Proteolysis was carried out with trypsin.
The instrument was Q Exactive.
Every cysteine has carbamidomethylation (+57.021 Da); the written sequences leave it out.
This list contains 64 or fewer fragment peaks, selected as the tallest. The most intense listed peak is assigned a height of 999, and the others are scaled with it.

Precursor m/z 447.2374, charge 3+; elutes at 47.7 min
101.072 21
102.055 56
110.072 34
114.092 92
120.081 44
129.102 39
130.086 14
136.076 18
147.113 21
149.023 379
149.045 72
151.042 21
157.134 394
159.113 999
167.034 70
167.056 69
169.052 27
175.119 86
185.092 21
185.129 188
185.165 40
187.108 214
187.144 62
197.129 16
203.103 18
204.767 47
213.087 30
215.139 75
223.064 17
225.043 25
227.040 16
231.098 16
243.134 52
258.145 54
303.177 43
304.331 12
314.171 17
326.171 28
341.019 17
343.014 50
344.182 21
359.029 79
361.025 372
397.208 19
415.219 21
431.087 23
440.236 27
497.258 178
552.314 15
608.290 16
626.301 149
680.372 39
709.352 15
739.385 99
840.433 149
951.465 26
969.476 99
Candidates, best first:
#1 SVALETLEGHQR (99%)
Elemental formula: C56H94N18O20; Calculated monoisotopic mass: 1338.6892 Da; Mass error: +0.9 ppm; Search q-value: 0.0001; Observed mass: 1338.690 Da
Fragment annotation:
a2	159.113
internal AL-CO	157.134
b2	187.108
internal AL	185.129
y4	497.258
y5	626.301
y7	840.433
y8	969.476
y6	739.385
y1	175.119
internal TL	215.139
internal TL-CO	187.144
imm E	102.055
b3	258.145
internal LE	243.134
y2	303.177
imm H	110.072
internal ET-H2O	213.087
internal LET-H2O	326.171
y3	440.236
y8-H2O	951.465
imm Q	101.072
internal ALET	415.219
internal LET	344.182
internal ET-CO	203.103
internal ALE	314.171
internal TL-H2O	197.129
y5-H2O	608.290
internal ET	231.098